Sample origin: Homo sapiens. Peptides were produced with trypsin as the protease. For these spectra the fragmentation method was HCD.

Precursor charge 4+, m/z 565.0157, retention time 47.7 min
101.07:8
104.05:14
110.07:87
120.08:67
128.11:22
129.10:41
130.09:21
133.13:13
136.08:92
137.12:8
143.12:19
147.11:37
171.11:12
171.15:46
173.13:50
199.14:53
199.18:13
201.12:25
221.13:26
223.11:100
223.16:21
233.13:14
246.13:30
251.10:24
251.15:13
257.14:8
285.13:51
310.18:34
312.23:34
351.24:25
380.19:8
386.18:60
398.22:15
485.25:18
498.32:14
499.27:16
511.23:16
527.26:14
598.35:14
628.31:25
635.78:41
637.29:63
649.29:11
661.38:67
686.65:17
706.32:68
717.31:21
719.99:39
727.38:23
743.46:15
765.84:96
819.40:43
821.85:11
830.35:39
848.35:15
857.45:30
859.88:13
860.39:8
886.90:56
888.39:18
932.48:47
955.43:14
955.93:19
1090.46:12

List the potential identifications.
- VTFHIEPYSNRDDQNMYK (99%)

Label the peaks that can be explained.
147.11 y1 +K
310.18 y2 +Y
635.78 y10++
717.31 y11++ +Y
765.84 y12++ +P
830.35 y13++ +E
886.90 y14++ +I
955.43 y15++ +H
637.29 y15+++
719.99 y17+++ +TF
201.12 b2 +VT
485.25 b4 +FH
598.35 b5 +I
727.38 b6 +E
129.10 y1-H2O
130.09 y1-NH3
821.85 y13-NH3++
173.13 a2
223.11 int YS-CO
223.16 int HI-CO
251.10 int YS
251.15 int HI
257.14 int FH-CO
285.13 int FH
380.19 int HIE
386.18 int TFH
398.22 int FHI
499.27 int TFHI
527.26 int FHIE
101.07 Imm-Q
104.05 Imm-M
110.07 Imm-H
120.08 Imm-F
136.08 Imm-Y
955.93 y15++ iso1